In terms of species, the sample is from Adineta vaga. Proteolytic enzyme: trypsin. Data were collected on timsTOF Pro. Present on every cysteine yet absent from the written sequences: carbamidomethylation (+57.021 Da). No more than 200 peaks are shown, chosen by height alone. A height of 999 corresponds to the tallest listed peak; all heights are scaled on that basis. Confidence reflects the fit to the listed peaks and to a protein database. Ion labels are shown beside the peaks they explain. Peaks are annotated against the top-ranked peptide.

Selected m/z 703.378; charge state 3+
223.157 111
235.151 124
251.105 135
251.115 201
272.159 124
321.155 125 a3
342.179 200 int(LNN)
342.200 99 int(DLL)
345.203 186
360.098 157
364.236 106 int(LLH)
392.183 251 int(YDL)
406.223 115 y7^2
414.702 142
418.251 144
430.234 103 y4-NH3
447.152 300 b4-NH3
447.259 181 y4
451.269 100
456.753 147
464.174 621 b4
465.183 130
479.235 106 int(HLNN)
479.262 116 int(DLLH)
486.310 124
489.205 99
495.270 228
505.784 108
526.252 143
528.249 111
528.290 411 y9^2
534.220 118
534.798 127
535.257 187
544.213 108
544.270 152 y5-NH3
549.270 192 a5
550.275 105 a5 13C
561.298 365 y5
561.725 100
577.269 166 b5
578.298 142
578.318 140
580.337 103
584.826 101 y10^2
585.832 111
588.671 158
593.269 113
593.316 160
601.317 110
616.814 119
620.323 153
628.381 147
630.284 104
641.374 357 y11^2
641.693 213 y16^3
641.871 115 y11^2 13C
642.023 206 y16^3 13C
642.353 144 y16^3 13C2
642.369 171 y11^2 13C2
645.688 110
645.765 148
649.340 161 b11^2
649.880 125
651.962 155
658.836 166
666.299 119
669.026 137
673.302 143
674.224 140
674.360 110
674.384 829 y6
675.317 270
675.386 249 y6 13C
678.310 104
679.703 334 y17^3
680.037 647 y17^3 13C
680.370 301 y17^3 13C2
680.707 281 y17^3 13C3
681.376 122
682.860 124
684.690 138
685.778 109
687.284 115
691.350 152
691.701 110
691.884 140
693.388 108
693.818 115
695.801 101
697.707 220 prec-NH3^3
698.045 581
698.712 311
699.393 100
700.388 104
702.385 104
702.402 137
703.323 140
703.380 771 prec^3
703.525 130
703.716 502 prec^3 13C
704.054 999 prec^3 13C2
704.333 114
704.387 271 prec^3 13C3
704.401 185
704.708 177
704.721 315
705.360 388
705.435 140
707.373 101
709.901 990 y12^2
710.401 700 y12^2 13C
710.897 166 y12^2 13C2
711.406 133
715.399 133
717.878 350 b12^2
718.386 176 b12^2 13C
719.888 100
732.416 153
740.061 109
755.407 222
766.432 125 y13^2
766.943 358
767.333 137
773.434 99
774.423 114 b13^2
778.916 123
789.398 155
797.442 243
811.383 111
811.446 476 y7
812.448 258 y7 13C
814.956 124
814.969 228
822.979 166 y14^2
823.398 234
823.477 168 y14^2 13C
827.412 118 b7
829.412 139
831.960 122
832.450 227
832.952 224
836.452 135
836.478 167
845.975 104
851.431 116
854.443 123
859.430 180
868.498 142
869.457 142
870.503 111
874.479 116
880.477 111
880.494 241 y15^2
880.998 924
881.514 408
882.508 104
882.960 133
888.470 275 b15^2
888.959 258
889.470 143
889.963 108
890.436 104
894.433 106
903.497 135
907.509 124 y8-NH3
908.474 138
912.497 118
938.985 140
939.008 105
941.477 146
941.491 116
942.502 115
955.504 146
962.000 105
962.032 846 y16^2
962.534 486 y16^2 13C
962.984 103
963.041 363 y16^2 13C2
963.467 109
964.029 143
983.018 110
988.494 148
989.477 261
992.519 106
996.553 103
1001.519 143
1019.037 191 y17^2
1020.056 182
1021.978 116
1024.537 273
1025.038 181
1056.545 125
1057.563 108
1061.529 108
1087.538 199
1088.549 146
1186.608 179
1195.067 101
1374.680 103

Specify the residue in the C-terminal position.
Lysine, written K.

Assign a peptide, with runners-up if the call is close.
ANYDLLHILMIHLNNVSK
Match confidence: 0.99
Not ruled out: none